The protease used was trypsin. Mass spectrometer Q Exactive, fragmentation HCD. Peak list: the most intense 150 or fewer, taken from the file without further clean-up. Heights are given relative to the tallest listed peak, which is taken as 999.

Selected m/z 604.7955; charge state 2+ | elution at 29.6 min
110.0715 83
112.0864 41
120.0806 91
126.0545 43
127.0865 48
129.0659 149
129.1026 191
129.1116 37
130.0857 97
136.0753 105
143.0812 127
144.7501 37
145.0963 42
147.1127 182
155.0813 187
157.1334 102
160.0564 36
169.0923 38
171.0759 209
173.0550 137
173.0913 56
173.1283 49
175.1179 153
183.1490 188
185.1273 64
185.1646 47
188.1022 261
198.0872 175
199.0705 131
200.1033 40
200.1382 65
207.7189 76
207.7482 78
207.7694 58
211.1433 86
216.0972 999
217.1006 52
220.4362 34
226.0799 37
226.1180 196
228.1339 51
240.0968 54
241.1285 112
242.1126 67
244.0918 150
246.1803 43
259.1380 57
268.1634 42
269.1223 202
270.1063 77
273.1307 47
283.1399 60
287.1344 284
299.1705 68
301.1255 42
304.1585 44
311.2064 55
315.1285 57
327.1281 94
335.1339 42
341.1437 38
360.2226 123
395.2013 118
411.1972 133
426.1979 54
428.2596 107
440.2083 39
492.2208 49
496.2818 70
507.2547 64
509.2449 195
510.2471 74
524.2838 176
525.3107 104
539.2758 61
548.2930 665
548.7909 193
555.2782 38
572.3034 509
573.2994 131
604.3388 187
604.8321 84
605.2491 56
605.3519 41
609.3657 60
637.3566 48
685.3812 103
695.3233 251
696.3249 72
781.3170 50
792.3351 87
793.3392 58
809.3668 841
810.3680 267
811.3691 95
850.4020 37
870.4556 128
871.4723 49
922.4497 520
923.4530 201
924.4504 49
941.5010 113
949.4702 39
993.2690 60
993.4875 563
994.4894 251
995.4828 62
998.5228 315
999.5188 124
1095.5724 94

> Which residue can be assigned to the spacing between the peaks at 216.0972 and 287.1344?
The spacing comes out at 71.0372. That corresponds to alanine (A), residue mass 71.0371.

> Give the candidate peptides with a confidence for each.
NTAINWNGYR
Conf.: very strong
Also possible: nothing close

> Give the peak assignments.
112.0864 [imm. R-NH3]; 129.1116 [imm. R]; 136.0753 [imm. Y]; 145.0963 [int(TA-CO)]; 155.0813 [int(TA-H2O)]; 157.1334 [int(AI-CO)]; 173.0913 [int(TA)]; 175.1179 [y1+]; 185.1273 [int(AI)]; 188.1022 [a2+]; 198.0872 [b2-H2O+]; 199.0705 [b2-NH3+]; 200.1382 [int(IN-CO)]; 216.0972 [b2+]; 217.1006 [b2+ M+1]; 228.1339 [int(IN)]; 259.1380 [a3+]; 269.1223 [b3-H2O+]; 270.1063 [b3-NH3+]; 287.1344 [b3+]; 299.1705 [int(AIN)]; 335.1339 [int(NGY)]; 395.2013 [y3+]; 492.2208 [y4-NH3+]; 509.2449 [y4+]; 510.2471 [y4+ M+1]; 695.3233 [y5+]; 696.3249 [y5+ M+1]; 792.3351 [y6-NH3+]; 793.3392 [y6-NH3+ M+1]; 809.3668 [y6+]; 810.3680 [y6+ M+1]; 811.3691 [y6+ M+2]; 922.4497 [y7+]; 923.4530 [y7+ M+1]; 924.4504 [y7+ M+2]; 993.4875 [y8+]; 994.4894 [y8+ M+1]

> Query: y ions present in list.
y1, y3, y4, y5, y6, y7 and y8.

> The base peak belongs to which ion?
m/z 216.0972 is due to b2+, that is, the first 2 residues (NT), charge 1+.